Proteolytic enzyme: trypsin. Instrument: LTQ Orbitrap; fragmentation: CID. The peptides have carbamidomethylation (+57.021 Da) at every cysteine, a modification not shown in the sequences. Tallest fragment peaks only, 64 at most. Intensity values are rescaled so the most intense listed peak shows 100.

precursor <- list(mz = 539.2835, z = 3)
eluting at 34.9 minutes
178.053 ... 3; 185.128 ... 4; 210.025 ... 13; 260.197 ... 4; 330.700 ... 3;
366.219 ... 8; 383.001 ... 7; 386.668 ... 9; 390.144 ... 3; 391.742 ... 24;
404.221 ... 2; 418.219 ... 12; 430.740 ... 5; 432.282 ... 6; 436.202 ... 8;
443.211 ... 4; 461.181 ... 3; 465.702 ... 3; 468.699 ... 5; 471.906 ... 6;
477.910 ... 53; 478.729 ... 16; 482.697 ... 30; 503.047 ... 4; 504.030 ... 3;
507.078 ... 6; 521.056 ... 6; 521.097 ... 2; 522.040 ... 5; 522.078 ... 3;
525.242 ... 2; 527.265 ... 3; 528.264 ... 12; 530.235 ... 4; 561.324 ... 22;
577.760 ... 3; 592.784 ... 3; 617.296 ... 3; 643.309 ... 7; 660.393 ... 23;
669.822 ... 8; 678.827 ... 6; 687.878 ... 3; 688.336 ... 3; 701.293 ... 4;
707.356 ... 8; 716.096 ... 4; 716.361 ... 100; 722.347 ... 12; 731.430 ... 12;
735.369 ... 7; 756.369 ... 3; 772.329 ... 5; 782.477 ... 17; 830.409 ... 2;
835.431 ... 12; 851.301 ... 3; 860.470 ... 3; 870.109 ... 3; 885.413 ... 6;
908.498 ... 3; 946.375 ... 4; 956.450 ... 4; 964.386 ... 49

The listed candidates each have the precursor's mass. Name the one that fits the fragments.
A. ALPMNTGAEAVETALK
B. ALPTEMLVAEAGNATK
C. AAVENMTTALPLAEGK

(A)
Tally of matched b and y ions: 15 for A, 3 for B and 1 for C.

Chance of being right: 99%
Ion assignments: {"y2": 260.197, "y4": 432.282, "y5": 561.324, "y6": 660.393, "y6++": 330.700, "y7": 731.430, "y7++": 366.219, "y8": 860.470, "y8++": 430.740, "y14++": 716.361, "y14+++": 477.910, "b2": 185.128, "b5": 527.265, "b8": 756.369, "b9": 885.413, "b10": 956.450, "y14-H2O++": 707.356}